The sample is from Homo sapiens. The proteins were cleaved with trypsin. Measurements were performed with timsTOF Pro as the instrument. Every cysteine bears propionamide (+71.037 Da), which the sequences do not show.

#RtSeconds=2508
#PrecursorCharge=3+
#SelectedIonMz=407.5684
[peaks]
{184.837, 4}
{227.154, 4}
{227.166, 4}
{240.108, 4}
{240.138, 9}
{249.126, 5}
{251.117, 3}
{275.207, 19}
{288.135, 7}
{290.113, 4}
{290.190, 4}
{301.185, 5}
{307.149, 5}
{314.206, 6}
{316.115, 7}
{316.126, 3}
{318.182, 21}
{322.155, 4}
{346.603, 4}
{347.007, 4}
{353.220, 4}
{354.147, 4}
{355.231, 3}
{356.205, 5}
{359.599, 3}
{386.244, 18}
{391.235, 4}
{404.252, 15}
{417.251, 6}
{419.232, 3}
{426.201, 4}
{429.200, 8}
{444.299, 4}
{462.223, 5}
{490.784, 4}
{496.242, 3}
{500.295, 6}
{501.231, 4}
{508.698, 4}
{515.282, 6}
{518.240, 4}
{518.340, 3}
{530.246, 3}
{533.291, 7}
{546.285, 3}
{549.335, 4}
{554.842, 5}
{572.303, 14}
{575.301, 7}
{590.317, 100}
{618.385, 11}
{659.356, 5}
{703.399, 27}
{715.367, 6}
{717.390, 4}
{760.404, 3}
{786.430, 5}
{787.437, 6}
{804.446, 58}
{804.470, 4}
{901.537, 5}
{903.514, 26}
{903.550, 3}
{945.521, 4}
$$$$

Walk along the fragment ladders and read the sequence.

The 3+ precursor at m/z 407.5684 corresponds to a neutral mass of 1219.683 Da.

The y-ion series, read from the C-terminus, with a start of 19.018 (water plus a proton):
y2 275.207: +256.189 = possibly K + K
y3 404.252: +129.045 = E
y4 533.291: +129.039 = E
y5 590.317: +57.026 = G
y6 703.399: +113.082 = L/I
y7 804.446: +101.047 = T
y8 903.514: +99.068 = V
Delta mass, final y ion to intact peptide (MH+): 317.18 = residues not identified by this step

b ions: N-terminus first, starting mass one proton (1.007):
b(n) 318.182: +317.175 = residues not identified by this step
b(n) 417.251: +99.069 = V

That gives <317.175>VTLGEE<256.189>; these steps do not settle the rest. Leu and Ile weigh the same, so both are written L.

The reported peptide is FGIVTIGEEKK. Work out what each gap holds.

FGI weighs 317.174, for the gap of 317.175.
KK weighs 256.190, for the gap of 256.189.
Whole peptide: calculated 1219.681 Da, measured 1219.683.

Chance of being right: 0.99
Marked peaks:
* 590.317 = y5
* 804.446 = y7
* 703.399 = y6
* 903.514 = y8
* 318.182 = b3
* 275.207 = y2
* 386.244 = y3-H2O
* 404.252 = y3
* 572.303 = y5-H2O
* 429.200 = int IGEE
* 316.115 = int GEE
* 533.291 = y4
* 314.206 = int IVT
* 515.282 = y4-H2O
* 500.295 = b5-H2O
* 417.251 = b4
* 786.430 = y7-H2O
* 290.190 = a3